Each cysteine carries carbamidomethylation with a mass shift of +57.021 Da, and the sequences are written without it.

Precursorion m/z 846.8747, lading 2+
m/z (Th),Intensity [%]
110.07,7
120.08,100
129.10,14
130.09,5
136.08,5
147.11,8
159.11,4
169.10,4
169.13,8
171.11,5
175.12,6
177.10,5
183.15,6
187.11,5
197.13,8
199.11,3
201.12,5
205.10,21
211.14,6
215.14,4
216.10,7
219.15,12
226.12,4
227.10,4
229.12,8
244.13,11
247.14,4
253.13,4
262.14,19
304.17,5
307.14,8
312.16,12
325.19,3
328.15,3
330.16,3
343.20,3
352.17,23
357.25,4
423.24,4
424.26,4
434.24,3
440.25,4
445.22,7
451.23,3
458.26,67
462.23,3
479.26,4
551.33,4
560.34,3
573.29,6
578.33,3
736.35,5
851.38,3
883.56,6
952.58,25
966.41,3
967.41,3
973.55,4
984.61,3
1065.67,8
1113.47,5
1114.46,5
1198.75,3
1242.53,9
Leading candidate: FGFVEFDDYDPVDK
Confidence in the match: 0.99
PTMs: none
Molecular formula: C80H105N15O26
Monoisotopic mass: 1691.7355 Da
Intensity explained: 69%
Backbone bonds with an ion: 11 of 13
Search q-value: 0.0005
Precursor neutral mass: 1691.735 Da
Order taken from the database: F1-G2, P11-V12
Identified fragments: 147.11 = y1; 262.14 = y2; 458.26 = y4; 573.29 = y5; 736.35 = y6; 851.38 = y7; 966.41 = y8; 1113.47 = y9; 1242.53 = y10; 205.10 = b2; 352.17 = b3; 451.23 = b4; 129.10 = y1-H2O; 130.09 = y1-NH3; 244.13 = y2-H2O; 343.20 = y3-H2O; 440.25 = y4-H2O; 177.10 = a2; 423.24 = a4; 169.13 = int(PV-CO); 197.13 = int(PV); 201.12 = int(VE-CO); 219.15 = int(FV-CO); 229.12 = int(VE); 247.14 = int(FV); 304.17 = int(GFV); 312.16 = int(DPV); 120.08 = F immonium; 136.08 = Y immonium; 967.41 = y8 isotope

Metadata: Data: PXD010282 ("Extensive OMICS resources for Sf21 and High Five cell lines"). The study's record names Spodoptera frugiperda and Trichoplusia ni. The sample: strain: Sf21; material: cells; extract: tryptic peptides, high pH reversed-phase prefractionated; method: MaxQuant Andromeda peak list, HCD FTMS. The protein sample was treated with trypsin for digestion. Multiply charged fragments may be listed at their singly charged m/z, since the data were charge-deconvoluted.